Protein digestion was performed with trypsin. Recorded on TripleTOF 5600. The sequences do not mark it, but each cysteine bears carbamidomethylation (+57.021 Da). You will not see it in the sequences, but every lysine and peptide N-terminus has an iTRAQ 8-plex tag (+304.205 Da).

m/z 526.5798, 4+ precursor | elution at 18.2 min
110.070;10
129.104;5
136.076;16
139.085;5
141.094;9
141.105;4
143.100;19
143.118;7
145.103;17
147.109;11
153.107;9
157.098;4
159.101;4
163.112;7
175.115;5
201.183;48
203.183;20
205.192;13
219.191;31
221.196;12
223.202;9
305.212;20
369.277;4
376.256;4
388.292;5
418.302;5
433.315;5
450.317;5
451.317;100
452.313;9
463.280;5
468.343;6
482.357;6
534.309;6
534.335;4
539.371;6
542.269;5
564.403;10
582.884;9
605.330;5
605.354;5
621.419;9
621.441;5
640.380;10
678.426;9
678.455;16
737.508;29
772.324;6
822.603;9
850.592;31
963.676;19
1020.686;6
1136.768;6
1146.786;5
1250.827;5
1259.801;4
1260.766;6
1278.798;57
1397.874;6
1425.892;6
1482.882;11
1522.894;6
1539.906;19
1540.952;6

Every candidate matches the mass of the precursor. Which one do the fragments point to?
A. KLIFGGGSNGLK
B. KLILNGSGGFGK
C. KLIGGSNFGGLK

Answer: C
Matched b and y ions per candidate: 8 for A, 4 for B and 14 for C.

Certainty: confident
Fragment assignments: 305.212 (intact tag), 451.317 (y1), 539.371 (b5++), 564.403 (y2), 582.884 (b6++), 621.419 (y3), 678.455 (y4), 737.508 (b1), 822.603 (a2), 850.592 (b2), 963.676 (b3), 1020.686 (b4), 1260.766 (b7-H2O), 1278.798 (b7), 1397.874 (a8), 1425.892 (b8), 1482.882 (b9), 1522.894 (b10-NH3), 1539.906 (b10)